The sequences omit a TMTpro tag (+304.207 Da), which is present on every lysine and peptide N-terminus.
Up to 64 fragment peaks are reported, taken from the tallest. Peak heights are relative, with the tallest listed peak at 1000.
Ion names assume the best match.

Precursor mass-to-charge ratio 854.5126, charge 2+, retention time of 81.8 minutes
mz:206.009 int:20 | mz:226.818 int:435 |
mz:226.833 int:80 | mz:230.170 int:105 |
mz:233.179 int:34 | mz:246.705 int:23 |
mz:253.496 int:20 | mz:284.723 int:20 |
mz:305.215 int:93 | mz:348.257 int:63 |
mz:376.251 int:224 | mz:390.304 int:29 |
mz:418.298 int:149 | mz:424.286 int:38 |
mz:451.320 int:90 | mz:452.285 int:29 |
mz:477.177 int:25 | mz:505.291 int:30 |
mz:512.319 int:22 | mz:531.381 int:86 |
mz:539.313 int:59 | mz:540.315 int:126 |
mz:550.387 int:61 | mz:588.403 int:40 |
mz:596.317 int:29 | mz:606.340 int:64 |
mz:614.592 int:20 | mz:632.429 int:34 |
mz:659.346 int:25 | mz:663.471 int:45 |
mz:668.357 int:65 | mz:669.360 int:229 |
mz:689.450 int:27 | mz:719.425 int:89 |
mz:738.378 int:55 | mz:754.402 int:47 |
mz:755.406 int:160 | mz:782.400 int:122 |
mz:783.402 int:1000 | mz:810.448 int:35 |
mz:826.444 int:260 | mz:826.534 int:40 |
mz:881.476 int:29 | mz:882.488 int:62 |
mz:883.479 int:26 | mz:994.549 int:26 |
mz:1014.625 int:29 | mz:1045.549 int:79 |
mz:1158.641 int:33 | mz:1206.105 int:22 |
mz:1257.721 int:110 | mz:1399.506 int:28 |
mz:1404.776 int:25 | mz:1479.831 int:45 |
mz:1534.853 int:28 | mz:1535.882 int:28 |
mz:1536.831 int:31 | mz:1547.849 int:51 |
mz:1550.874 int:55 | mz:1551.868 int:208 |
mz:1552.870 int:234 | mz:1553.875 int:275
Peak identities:
m/z 305.215: whole tag
m/z 348.257: a1
m/z 376.251: b1
m/z 451.320: y1
m/z 505.291: b2
m/z 550.387: y2
m/z 606.340: b3
m/z 663.471: y3
m/z 719.425: b4
m/z 826.534: y4
m/z 882.488: b5
m/z 1045.549: b6
m/z 1158.641: b7
ID: AETLYYIVK (near certain, 99%)
Mods: only the fixed ones | Formula: C69[13C]14H132N12[15N]4O21 | Calculated mass: 1707.0104 Da | Mass error: +0.1 ppm | Share of listed intensity explained: 17% | Backbone bonds with an ion: 8 of 8
Another precursor seems to contribute: FGGESVLAGSIIVR [z=2] - b5 782.400, b7 994.549, y10 1014.625, y13 1257.721

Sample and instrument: The enzyme used for digestion was trypsin. Acquisition instrument: Orbitrap Fusion Lumos.